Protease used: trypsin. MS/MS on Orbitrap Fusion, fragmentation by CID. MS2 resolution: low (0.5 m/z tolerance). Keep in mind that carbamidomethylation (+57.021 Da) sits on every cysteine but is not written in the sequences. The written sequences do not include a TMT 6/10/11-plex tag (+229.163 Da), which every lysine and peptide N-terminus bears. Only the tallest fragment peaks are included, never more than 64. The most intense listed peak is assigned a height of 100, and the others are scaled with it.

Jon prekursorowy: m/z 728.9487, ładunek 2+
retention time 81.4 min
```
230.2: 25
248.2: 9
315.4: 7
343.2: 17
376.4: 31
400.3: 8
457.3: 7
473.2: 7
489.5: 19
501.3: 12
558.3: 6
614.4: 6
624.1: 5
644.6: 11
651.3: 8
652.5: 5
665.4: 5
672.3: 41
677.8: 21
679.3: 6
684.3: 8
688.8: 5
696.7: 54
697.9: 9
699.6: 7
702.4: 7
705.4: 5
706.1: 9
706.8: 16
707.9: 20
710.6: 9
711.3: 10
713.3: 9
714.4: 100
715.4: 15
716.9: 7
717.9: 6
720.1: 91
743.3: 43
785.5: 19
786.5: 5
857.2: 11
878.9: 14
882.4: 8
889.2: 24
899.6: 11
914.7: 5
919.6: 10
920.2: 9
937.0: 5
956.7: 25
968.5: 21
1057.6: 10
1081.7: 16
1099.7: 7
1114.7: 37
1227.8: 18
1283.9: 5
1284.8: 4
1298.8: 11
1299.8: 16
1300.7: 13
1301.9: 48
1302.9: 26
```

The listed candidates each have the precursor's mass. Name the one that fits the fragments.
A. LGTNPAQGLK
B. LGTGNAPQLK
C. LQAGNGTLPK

B, that is, LGTGNAPQLK. The number of matched b and y ions is 11 for A, 16 for B and 7 for C.

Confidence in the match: 99%
What each peak is: 376.4 y1; 489.5 y2; 714.4 y4; 785.5 y5; 899.6 y6; 956.7 y7; 1057.6 y8; 1114.7 y9; 343.2 b1; 400.3 b2; 501.3 b3; 558.3 b4; 672.3 b5; 743.3 b6; 968.5 b8; 1081.7 b9; 315.4 a1; 473.2 a3; 720.1 precursor-H2O^2+; 715.4 y4 13C; 786.5 y5 13C